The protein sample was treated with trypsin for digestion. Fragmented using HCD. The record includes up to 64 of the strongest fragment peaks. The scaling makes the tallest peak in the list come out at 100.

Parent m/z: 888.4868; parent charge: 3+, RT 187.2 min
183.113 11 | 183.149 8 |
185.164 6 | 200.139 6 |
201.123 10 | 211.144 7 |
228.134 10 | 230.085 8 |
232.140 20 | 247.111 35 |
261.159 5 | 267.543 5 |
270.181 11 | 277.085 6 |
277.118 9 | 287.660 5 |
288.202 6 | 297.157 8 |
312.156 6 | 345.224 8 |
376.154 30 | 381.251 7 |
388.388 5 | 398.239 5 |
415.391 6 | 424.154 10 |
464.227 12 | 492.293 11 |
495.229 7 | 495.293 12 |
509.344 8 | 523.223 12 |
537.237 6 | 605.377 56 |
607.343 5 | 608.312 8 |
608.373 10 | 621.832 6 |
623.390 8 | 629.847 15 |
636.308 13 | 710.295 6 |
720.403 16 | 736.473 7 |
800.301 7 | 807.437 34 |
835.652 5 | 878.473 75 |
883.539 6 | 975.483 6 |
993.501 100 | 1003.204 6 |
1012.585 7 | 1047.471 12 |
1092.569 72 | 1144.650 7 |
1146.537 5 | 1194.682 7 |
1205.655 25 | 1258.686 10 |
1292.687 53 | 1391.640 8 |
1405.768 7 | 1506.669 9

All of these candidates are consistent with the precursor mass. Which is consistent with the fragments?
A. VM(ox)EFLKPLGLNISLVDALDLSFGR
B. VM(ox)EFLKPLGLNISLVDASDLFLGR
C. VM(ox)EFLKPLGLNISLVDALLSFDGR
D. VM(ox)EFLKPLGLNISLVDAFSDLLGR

(B)
Matches among the b and y ions: 15 for A, 19 for B, 15 for C and 16 for D.

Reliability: almost certain
Explained peaks: 183.113 -> b2-CH4SO+ | 183.149 -> internal PL-CO | 200.139 -> internal LN-CO | 201.123 -> internal IS | 211.144 -> internal PL | 228.134 -> internal LN | 232.140 -> y2+ | 247.111 -> b2+ | 261.159 -> internal FL | 277.085 -> internal M(ox)E | 277.118 -> internal EF | 312.156 -> b3-CH4SO+ | 345.224 -> y3+ | 376.154 -> b3+ | 381.251 -> internal PLGL | 398.239 -> internal LGLN | 424.154 -> internal M(ox)EF | 492.293 -> y4+ | 495.229 -> a4+ | 495.293 -> internal PLGLN | 523.223 -> b4+ | 537.237 -> internal M(ox)EFL | 605.377 -> y5+ | 608.312 -> a5+ | 608.373 -> internal PLGLNI | 629.847 -> b11++ | 636.308 -> b5+ | 720.403 -> y6+ | 807.437 -> y7+ | 878.473 -> y8+ | 975.483 -> y9-H2O+ | 993.501 -> y9+ | 1092.569 -> y10+ | 1144.650 -> b10+ | 1194.682 -> b11-CH4SO+ | 1205.655 -> y11+ | 1258.686 -> b11+ | 1292.687 -> y12+ | 1405.768 -> y13+
Probably mixed in: GVLYVDSLSLLDSSAVSHIMDAMSR, charge 3, m/z 889.44; its peaks: 270.181 -> b3+ | 464.227 -> y4+ | 710.295 -> y6+ | 1047.471 -> y9+ | 1146.537 -> y10+ | 1391.640 -> y13+ | 1506.669 -> y14+